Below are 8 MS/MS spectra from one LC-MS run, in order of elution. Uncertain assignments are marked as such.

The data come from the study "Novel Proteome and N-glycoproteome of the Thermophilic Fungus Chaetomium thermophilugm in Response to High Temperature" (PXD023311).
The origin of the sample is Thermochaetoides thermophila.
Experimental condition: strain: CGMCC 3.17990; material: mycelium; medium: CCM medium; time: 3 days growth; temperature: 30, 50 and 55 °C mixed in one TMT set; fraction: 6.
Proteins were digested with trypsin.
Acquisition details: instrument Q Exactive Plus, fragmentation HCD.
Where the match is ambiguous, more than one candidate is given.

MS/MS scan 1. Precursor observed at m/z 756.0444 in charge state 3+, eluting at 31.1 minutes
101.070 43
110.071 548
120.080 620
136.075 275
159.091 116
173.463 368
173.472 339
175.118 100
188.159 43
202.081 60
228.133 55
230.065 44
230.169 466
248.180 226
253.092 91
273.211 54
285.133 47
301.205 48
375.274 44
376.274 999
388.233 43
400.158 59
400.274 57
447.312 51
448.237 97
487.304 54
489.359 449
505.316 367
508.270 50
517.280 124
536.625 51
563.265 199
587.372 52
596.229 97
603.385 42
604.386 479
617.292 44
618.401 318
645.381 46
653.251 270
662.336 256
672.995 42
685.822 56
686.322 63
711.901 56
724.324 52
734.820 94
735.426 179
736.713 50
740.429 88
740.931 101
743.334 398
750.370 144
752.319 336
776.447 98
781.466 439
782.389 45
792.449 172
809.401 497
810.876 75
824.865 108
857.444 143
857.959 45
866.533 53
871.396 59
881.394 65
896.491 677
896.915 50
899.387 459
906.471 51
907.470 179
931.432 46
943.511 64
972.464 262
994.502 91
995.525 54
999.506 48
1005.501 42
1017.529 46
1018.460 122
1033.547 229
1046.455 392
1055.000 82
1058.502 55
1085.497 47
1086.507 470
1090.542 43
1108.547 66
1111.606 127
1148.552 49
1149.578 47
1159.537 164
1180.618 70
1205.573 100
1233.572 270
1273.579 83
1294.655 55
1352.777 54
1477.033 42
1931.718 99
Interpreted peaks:
immonium H: 110.071
immonium F: 120.080
immonium Y: 136.075
immonium W: 159.091
whole tag: 230.169
int HD: 253.092
int FH: 285.133
y1: 376.274
int FHD: 400.158
b1: 448.237
y2-H2O: 487.304
y2: 505.316
y6-H2O²⁺: 508.270
y6²⁺: 517.280
b2: 563.265
y3: 618.401
b3: 662.336
b8²⁺: 685.822
b8²⁺ 13C: 686.322
b9-NH3²⁺: 734.820
b9²⁺: 743.334
prec-NH3³⁺: 750.370
y4: 781.466
b4: 809.401
b10²⁺: 824.865
y5: 896.491
b5: 972.464
y6: 1033.547
b6: 1086.507
y7: 1180.618
a7: 1205.573
b7: 1233.572
y8: 1294.655
Assignment: (tmt)-W(diox)DVFYNFHDYLEK(tmt)
P(correct): 90%
Elemental formula: C103[13C]8H150N20[15N]2O29
Intensity explained: 54%

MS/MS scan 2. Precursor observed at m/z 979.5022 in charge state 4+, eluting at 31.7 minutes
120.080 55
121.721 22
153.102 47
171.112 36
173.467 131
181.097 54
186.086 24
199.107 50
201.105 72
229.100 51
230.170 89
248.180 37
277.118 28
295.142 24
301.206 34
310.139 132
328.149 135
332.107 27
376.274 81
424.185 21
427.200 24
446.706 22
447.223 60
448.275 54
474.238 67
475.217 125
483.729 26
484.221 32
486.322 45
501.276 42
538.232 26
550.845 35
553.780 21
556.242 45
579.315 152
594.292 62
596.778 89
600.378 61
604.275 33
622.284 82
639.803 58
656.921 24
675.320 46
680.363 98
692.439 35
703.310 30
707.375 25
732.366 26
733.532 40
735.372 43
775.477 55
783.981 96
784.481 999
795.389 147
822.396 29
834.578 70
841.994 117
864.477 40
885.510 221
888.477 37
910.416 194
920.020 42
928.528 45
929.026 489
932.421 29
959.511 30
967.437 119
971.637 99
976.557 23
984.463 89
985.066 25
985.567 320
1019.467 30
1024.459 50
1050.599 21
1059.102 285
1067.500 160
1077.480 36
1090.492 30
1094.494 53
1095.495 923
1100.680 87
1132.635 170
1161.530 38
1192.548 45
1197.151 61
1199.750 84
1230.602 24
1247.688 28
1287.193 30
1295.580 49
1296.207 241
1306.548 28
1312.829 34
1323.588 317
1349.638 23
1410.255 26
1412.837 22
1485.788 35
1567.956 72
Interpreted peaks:
immonium F: 120.080
int PT-CO: 171.112
int PT-H2O: 181.097
int GQ: 186.086
int PT: 199.107
int PM-CO: 201.105
int PM: 229.100
whole tag: 230.170
int EF: 277.118
int FF: 295.142
b1: 301.206
int PTE-H2O: 310.139
int PTE: 328.149
int TDD: 332.107
y1: 376.274
int EFF: 424.185
int PMPT: 427.200
b2: 448.275
int PTEF: 475.217
y4²⁺: 486.322
y5²⁺: 550.845
int PMPTE: 556.242
b3: 579.315
y6²⁺: 600.378
int PTEFF: 622.284
y7²⁺: 656.921
b4: 680.363
y8²⁺: 692.439
int PMPTEF: 703.310
y2: 733.532
int PTEFFL: 735.372
y10-H2O²⁺: 775.477
y10²⁺: 784.481
b5: 795.389
y3: 834.578
y11²⁺: 841.994
y19³⁺: 864.477
y12²⁺: 885.510
b6: 910.416
y13-H2O²⁺: 920.020
y13²⁺: 929.026
b7: 967.437
y4: 971.637
y14-H2O²⁺: 976.557
y14²⁺: 985.567
y15²⁺: 1059.102
a8: 1067.500
b8-H2O: 1077.480
b8: 1095.495
y5: 1100.680
y16²⁺: 1132.635
b9: 1192.548
y17²⁺: 1197.151
y6: 1199.750
y18²⁺: 1247.688
y19-H2O²⁺: 1287.193
y19²⁺: 1296.207
y7: 1312.829
b10: 1323.588
y21²⁺: 1410.255
y10: 1567.956
Assignment: (tmt)-AFMTDDGQPMPTEFFLSSDPSAIVEHTK(tmt)K(tmt) via the M+1 peak
P(correct): 99%
Elemental formula: C167[13C]12H276N37[15N]3O53S2
Intensity explained: 82%

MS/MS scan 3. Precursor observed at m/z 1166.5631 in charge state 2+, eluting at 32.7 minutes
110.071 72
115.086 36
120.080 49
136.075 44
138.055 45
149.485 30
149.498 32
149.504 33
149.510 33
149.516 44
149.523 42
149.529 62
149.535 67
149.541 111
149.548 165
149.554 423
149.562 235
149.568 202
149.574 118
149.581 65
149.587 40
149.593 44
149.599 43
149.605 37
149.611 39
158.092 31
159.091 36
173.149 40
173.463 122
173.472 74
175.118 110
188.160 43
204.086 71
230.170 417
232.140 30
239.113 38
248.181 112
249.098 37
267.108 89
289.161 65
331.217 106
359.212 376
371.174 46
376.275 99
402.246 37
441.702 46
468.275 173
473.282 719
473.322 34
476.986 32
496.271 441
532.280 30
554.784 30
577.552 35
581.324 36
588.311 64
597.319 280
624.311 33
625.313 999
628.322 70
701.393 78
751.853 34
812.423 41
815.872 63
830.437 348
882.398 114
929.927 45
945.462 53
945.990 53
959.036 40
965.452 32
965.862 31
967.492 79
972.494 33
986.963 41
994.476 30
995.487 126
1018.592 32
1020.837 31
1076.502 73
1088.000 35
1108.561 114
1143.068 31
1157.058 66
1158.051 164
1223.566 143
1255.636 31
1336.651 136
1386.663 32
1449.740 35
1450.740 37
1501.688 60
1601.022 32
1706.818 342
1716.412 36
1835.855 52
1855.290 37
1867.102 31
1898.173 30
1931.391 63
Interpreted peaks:
immonium H: 110.071
immonium F: 120.080
y1-NH3: 158.092
y1: 175.118
whole tag: 230.170
y2: 232.140
int HE-CO: 239.113
int HE-H2O: 249.098
int HE: 267.108
y3: 289.161
a1: 331.217
b1: 359.212
int PC(cam)I: 371.174
y4: 402.246
a2: 468.275
y5: 473.282
b2: 496.271
y6: 588.311
a3: 597.319
b3: 625.313
y7: 701.393
y8-H2O: 812.423
b11²⁺: 815.872
y8: 830.437
b5: 882.398
b13²⁺: 929.927
y9: 945.462
b14²⁺: 965.452
y17²⁺: 986.963
b6: 995.487
y10: 1076.502
b7: 1108.561
prec-H2O²⁺: 1157.058
y11: 1223.566
b8: 1255.636
y12: 1336.651
b9: 1386.663
y13: 1449.740
y13 13C: 1450.740
b10: 1501.688
y15: 1706.818
y16: 1835.855
Assignment: (tmt)-EHEPC(cam)IIFMDEIDAIGGR via the M+1 peak
P(correct): 99%
Elemental formula: C98[13C]4H160N25[15N]O32S2
Intensity explained: 62%

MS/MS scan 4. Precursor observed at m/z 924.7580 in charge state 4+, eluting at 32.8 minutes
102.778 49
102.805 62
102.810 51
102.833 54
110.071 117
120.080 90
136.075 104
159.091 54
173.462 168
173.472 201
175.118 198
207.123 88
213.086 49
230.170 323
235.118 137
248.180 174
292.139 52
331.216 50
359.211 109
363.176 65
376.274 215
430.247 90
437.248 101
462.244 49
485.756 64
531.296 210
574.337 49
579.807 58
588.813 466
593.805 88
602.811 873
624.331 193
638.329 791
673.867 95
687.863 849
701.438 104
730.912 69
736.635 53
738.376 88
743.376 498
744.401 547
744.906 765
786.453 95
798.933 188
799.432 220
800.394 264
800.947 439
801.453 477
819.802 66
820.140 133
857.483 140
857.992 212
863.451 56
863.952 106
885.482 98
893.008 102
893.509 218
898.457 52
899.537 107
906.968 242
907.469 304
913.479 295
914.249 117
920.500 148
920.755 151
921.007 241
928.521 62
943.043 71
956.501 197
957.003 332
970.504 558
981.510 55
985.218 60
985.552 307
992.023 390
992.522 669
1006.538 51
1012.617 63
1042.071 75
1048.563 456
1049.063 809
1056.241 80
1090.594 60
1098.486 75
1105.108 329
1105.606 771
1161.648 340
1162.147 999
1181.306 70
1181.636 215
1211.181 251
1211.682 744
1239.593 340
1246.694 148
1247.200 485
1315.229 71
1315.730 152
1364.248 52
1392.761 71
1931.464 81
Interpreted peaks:
immonium H: 110.071
immonium F: 120.080
immonium Y: 136.075
y1: 175.118
int PH-CO: 207.123
int PD: 213.086
whole tag: 230.170
int PH: 235.118
int GPH: 292.139
a1: 331.216
b1: 359.211
int GPHA: 363.176
b2: 430.247
y3: 437.248
b3: 531.296
int SEK(tmt): 574.337
b10-H2O²⁺: 593.805
b10²⁺: 602.811
b11²⁺: 638.329
b12²⁺: 687.863
y6: 738.376
b5: 743.376
b13²⁺: 744.401
b13²⁺ 13C: 744.906
y11²⁺: 798.933
y11²⁺ 13C: 799.432
b6: 800.394
b14²⁺: 800.947
b14²⁺ 13C: 801.453
b20³⁺: 819.802
b20³⁺ 13C: 820.140
b15²⁺: 857.483
b15²⁺ 13C: 857.992
y12²⁺: 863.451
y12²⁺ 13C: 863.952
a7: 885.482
b16²⁺: 893.008
b16²⁺ 13C: 893.509
y13-NH3²⁺: 898.457
y13²⁺: 906.968
y13²⁺ 13C: 907.469
b7: 913.479
prec-NH3⁴⁺: 920.500
prec-NH3⁴⁺ 13C: 920.755
prec-NH3⁴⁺ 13C2: 921.007
y23³⁺: 928.521
y14²⁺: 956.501
y14²⁺ 13C: 957.003
b8: 970.504
y25³⁺: 985.218
y15²⁺: 992.023
y15²⁺ 13C: 992.522
y16²⁺: 1048.563
y16²⁺ 13C: 1049.063
y17²⁺: 1105.108
y17²⁺ 13C: 1105.606
y18²⁺: 1161.648
y19²⁺: 1211.181
y10: 1239.593
y20²⁺: 1246.694
y21²⁺: 1315.229
y21²⁺ 13C: 1315.730
Assignment: (tmt)-EATPDGLGPHAVLLLAVSEK(tmt)PFQQ(deam)ATEYVR
P(correct): 55%
Competing matches: (tmt)-EATPDGLGPHAVLLLAVSEK(tmt)PFQ(deam)QATEYVR 40%
The doubt is over which residue is modified.

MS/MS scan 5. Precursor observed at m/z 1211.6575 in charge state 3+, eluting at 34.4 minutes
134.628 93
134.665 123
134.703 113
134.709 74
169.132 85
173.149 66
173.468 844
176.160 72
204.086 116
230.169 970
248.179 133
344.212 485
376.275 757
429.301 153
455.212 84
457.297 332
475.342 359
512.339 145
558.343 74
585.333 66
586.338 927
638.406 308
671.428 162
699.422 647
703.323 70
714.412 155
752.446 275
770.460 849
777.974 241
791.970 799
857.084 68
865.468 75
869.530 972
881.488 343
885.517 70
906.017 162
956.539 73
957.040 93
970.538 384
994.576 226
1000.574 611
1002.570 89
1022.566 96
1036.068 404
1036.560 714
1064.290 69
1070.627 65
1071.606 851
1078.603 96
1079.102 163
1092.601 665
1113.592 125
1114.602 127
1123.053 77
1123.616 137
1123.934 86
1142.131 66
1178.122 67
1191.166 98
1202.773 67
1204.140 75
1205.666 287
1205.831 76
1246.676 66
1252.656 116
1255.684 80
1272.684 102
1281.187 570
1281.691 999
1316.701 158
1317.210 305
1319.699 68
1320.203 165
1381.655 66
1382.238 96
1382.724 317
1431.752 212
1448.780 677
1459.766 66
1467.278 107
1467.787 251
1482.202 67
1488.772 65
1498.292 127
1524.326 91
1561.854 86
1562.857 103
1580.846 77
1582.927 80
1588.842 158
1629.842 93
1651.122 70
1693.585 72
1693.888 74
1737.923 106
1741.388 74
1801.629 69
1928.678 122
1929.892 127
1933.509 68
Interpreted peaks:
whole tag: 230.169
b1: 344.212
y1: 376.275
a2: 429.301
int PVEE: 455.212
b2: 457.297
y2: 475.342
int PGK(tmt): 512.339
a3: 558.343
b3: 586.338
y3: 638.406
a4: 671.428
b4: 699.422
y4: 752.446
b5: 770.460
b11²⁺: 791.970
b6: 869.530
y5: 881.488
b13²⁺: 906.017
b14²⁺: 970.538
y6: 994.576
b7: 1000.574
b15²⁺: 1036.068
b8: 1071.606
b16²⁺: 1092.601
y7: 1123.616
y16²⁺: 1204.140
b19-NH3²⁺: 1246.676
y8: 1252.656
y18-NH3²⁺: 1272.684
y18²⁺: 1281.187
y18²⁺ 13C: 1281.691
y19²⁺: 1316.701
y19²⁺ 13C: 1317.210
b20²⁺: 1319.699
b20²⁺ 13C: 1320.203
y20²⁺: 1382.238
y21²⁺: 1431.752
y10: 1448.780
y22²⁺: 1467.278
y22²⁺ 13C: 1467.787
b23-H2O²⁺: 1488.772
y11: 1561.854
y11 13C: 1562.857
b11: 1582.927
Assignment: (tmt)-NIEIAVMAPGK(tmt)PMEMLPVEEIENYVK(tmt) via the M+1 peak
P(correct): 99%
Elemental formula: C155[13C]12H274N33[15N]3O46S3
Intensity explained: 70%

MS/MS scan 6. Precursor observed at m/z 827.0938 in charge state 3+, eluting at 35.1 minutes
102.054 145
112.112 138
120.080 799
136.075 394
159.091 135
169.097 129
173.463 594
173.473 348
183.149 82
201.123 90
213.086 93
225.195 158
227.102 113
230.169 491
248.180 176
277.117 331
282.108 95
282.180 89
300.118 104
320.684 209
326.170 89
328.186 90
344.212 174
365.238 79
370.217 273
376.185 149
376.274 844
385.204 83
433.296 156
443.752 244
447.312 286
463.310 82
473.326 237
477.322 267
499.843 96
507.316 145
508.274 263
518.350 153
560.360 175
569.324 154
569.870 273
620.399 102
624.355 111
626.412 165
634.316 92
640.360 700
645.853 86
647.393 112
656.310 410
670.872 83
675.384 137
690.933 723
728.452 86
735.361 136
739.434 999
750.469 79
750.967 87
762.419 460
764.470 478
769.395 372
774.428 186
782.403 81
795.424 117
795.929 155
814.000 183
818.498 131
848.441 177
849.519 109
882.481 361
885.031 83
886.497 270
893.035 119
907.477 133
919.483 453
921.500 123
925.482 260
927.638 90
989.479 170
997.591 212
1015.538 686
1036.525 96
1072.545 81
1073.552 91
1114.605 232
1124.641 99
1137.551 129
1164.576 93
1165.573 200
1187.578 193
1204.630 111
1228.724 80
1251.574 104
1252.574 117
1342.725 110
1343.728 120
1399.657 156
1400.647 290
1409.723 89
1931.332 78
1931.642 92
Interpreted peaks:
immonium E: 102.054
immonium F: 120.080
immonium Y: 136.075
whole tag: 230.169
int VLD: 328.186
b1: 344.212
int VFE: 376.185
y1: 376.274
y2: 477.322
y3-CH4SO: 560.360
b3: 569.324
y3: 624.355
b4: 640.360
y4-CH4SO: 675.384
b5: 739.434
y5-CH4SO: 762.419
b6: 886.497
y6-CH4SO: 925.482
y6: 989.479
b7: 1015.538
y7-CH4SO: 1072.545
y7-CH4SO 13C: 1073.552
b8: 1114.605
y8-CH4SO: 1187.578
y8: 1251.574
y8 13C: 1252.574
b10: 1342.725
b10 13C: 1343.728
Assignment: (tmt)-NPQAVFEVLDFYSDM(ox)TK(tmt) via the M+1 peak
P(correct): 99%
Elemental formula: C107[13C]8H174N22[15N]2O34S
Intensity explained: 40%

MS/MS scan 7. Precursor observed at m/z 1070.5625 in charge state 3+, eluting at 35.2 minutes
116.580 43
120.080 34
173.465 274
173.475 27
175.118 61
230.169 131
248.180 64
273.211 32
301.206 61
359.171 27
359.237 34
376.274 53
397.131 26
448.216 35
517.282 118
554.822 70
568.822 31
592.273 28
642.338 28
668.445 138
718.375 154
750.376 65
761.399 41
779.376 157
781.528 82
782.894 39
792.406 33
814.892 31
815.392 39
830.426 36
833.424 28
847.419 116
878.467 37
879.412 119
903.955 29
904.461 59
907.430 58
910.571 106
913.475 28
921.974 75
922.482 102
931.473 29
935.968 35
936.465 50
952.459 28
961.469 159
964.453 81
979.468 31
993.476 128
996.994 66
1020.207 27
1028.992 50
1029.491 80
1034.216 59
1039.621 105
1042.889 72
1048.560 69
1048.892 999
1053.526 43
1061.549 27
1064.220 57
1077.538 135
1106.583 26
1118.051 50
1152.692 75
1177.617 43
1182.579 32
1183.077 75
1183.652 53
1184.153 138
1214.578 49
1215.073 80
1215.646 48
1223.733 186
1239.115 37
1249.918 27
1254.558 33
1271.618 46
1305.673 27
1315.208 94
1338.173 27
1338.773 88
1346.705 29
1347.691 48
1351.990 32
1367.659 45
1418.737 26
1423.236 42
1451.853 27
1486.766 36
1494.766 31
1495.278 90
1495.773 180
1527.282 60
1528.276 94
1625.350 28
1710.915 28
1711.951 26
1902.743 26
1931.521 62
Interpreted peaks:
immonium F: 120.080
y1: 175.118
whole tag: 230.169
a1: 273.211
b1: 301.206
y3: 359.237
b3: 517.282
b6²⁺: 568.822
b7²⁺: 642.338
y6: 668.445
b9²⁺: 750.376
b5: 779.376
y7: 781.528
b10²⁺: 814.892
b10²⁺ 13C: 815.392
b11²⁺: 879.412
y16-NH3²⁺: 904.461
y8: 910.571
b12²⁺: 935.968
b12²⁺ 13C: 936.465
b13²⁺: 993.476
b14²⁺: 1028.992
b14²⁺ 13C: 1029.491
y9: 1039.621
prec-CH4SO³⁺: 1048.892
prec-H2O³⁺: 1064.220
y10: 1152.692
y19-CH4SO²⁺: 1183.652
y19-CH4SO²⁺ 13C: 1184.153
b17²⁺: 1214.578
b17²⁺ 13C: 1215.073
y19²⁺: 1215.646
y11: 1223.733
y21-NH3²⁺: 1338.173
y12: 1338.773
y21²⁺: 1346.705
b20-NH3²⁺: 1367.659
y13: 1451.853
Assignment: (tmt)-ATDFDK(tmt)M(ox)TDEEIDALEELPLVIAR via the M+1 peak
P(correct): 99%
Elemental formula: C135[13C]8H232N30[15N]2O48S
Intensity explained: 51%

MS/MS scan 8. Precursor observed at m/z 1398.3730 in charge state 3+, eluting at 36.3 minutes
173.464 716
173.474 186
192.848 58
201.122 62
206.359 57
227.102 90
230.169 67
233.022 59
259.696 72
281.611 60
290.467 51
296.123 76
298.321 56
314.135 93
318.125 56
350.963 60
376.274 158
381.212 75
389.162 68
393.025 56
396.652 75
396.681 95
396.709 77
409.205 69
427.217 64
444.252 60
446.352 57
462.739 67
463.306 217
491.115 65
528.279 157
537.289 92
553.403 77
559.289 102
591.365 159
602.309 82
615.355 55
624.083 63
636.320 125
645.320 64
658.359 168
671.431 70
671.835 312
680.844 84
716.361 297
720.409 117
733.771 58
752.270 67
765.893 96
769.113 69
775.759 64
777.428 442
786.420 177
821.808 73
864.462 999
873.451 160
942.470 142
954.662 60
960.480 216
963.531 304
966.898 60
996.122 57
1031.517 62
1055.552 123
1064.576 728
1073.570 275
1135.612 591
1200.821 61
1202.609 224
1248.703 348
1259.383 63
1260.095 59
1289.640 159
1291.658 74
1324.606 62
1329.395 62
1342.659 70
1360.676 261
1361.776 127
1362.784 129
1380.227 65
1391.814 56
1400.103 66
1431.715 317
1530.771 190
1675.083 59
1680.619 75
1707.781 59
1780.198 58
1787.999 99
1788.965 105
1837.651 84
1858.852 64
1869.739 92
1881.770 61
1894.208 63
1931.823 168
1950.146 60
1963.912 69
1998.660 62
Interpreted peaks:
int SI: 201.122
int PE: 227.102
whole tag: 230.169
int PES-H2O: 296.123
int PES: 314.135
y1: 376.274
int PESI: 427.217
y2: 463.306
b3: 559.289
y3: 591.365
b4: 658.359
y4: 720.409
y5: 777.428
b5: 786.420
y6: 864.462
b6: 873.451
b7-H2O: 942.470
b7: 960.480
y7: 963.531
b8-H2O: 1055.552
y8: 1064.576
b8: 1073.570
y9: 1135.612
b9: 1202.609
y10: 1248.703
b10: 1289.640
b11-H2O: 1342.659
b11: 1360.676
y11: 1361.776
y11 13C: 1362.784
b12: 1431.715
b13: 1530.771
y15: 1787.999
Assignment: (tmt)-AEEVQSSIESAAVEDLEASETPESILLATVSGEQSK(tmt) via the M+1 peak
P(correct): 99%
Elemental formula: C172[13C]8H297N41[15N]2O70
Intensity explained: 55%